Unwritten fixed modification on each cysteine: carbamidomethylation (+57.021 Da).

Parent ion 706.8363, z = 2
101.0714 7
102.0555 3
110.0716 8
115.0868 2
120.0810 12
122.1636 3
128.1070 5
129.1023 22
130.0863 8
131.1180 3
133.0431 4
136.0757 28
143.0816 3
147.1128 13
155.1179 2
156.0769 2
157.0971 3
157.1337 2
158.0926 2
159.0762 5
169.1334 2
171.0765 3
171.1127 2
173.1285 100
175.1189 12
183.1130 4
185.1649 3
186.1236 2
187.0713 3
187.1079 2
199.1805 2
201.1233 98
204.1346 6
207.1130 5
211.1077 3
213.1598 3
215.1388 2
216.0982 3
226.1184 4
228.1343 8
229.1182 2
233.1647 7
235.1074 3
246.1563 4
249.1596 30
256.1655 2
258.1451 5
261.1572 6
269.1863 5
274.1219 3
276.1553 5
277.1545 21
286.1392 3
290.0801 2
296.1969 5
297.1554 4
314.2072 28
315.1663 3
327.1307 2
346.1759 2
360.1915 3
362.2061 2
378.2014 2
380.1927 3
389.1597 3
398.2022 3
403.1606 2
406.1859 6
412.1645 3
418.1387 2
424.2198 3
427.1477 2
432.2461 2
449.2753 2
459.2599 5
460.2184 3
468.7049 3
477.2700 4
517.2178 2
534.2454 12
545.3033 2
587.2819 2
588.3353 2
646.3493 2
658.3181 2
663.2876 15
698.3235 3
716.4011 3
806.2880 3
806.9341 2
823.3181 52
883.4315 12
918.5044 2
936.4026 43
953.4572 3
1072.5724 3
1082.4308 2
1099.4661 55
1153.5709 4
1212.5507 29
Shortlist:
1. TVIYLCEQCAR (very strong, 99%)
Modified residues: only the fixed ones
Theoretical neutral mass: 1411.6588 Da
Mass error: -0.5 ppm
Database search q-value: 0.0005
Source protein: UvrB/UvrC protein (Cthe_1791, A3DGD3)
Species: Acetivibrio thermocellus
Residues the ladder does not order: T1-V2
Fragment matches: 175.1189 -> y1, 246.1563 -> y2, 406.1859 -> y3, 534.2454 -> y4, 663.2876 -> y5, 823.3181 -> y6, 412.1645 -> y6(2+), 936.4026 -> y7, 468.7049 -> y7(2+), 1099.4661 -> y8, 1212.5507 -> y9, 201.1233 -> b2, 314.2072 -> b3, 477.2700 -> b4, 158.0926 -> y1-17, 389.1597 -> y3-17, 517.2178 -> y4-17, 806.2880 -> y6-17, 403.1606 -> y6-18(2+), 1082.4308 -> y8-17, 183.1130 -> b2-18, 296.1969 -> b3-18, 459.2599 -> b4-18, 173.1285 -> a2, 449.2753 -> a4, 698.3235 -> precursor-17(2+), 185.1649 -> int. VI-28, 213.1598 -> int. VI, 249.1596 -> int. IY-28, 274.1219 -> int. LC, 277.1545 -> int. IY, 290.0801 -> int. CE, 418.1387 -> int. CEQ, 101.0714 -> imm Q, 102.0555 -> imm E, 133.0431 -> imm C(cam), 136.0757 -> imm Y

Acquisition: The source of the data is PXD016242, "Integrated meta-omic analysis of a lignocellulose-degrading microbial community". Conditions of this sample: organism: SEM1b microbial consortium (Ruminiclostridium thermocellum, Coprothermobacter proteolyticus, Methanothermobacter thermautotrophicus and others); material: cells from culture; medium: spruce cellulose medium; time: 13 h. Enzyme: trypsin. These are HCD spectra acquired on Q Exactive.